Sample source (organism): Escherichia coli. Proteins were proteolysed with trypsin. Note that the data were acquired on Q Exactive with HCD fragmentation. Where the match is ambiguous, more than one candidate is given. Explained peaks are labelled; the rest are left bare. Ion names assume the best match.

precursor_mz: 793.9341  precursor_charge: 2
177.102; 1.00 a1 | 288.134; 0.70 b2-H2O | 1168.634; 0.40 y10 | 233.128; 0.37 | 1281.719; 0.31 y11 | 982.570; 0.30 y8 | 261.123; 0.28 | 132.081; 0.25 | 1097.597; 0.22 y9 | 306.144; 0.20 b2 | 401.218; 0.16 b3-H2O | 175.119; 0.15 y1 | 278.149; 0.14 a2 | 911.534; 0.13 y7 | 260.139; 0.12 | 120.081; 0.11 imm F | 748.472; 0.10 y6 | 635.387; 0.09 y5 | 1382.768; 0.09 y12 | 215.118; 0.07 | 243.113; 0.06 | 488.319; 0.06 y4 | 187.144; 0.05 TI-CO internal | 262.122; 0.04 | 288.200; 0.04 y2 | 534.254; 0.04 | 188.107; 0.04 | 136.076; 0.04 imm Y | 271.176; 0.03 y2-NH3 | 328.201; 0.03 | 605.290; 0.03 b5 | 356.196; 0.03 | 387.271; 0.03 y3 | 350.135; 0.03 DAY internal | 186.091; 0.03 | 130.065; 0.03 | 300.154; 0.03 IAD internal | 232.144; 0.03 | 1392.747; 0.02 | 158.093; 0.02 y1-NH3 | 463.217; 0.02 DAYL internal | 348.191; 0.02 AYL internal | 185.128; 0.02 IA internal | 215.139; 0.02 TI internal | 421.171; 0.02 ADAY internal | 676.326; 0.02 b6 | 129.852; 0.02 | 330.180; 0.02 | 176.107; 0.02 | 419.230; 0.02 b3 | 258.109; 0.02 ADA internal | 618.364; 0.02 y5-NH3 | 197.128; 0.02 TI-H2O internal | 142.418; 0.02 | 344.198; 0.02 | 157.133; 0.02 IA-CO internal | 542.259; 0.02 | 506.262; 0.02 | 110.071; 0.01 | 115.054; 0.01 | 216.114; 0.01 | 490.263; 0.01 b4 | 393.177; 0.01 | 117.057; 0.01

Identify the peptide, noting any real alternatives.
[Carbamidomethyl]-FTIADAYLFTVLR
Estimated confidence: probable